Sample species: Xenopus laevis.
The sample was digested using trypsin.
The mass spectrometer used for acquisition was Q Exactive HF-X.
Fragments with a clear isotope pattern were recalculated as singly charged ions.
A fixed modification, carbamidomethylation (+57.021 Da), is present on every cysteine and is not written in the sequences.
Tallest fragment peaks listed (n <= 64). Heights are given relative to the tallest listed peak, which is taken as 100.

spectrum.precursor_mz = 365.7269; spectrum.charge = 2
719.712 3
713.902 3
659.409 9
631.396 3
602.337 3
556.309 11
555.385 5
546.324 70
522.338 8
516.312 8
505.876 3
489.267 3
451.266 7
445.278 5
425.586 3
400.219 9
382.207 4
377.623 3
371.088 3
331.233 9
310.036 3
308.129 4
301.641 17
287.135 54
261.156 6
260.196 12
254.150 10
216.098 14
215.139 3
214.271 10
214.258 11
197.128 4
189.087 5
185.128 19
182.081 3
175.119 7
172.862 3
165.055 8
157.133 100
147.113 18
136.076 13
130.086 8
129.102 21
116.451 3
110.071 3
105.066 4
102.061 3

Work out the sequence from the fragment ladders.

Precursor neutral mass is 729.439 Da (m/z 365.7269, charge state 2+).

We read the y series from the C-terminus, starting from water plus a proton (19.018):
y1 147.113: +128.095 = K
y2 260.196: +113.083 = L/I
y3 331.233: +71.037 = A
y4 445.278: +114.045 = N
y5 546.324: +101.046 = T
y6 659.409: +113.085 = L/I
End of the y ladder to MH+: 71.04 = A

b ions in order from the N-terminus, measured from a proton (1.007):
b2 185.128: +184.121 = a gap that could be A + L/I
b4 400.219: +215.091 = a gap that could be N + T, or Q + S
The last b ion falls 312.22 short of MH+ minus water, which corresponds to perhaps R + R

The peptide that matches is ALTNALK, with a calculated mass of 729.438 Da. The mass differences alone cannot distinguish L from I.

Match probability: 99%
Interpreted peaks: y1-H2O 129.10; y1-NH3 130.09; y1 147.11; a2 157.13; b2 185.13; int(LT-H2O) 197.13; int(LT) 215.14; int(TN) 216.10; y2 260.20; int(TNA) 287.14; y3 331.23; b4-H2O 382.21; b4 400.22; y4 445.28; y5 546.32; y6 659.41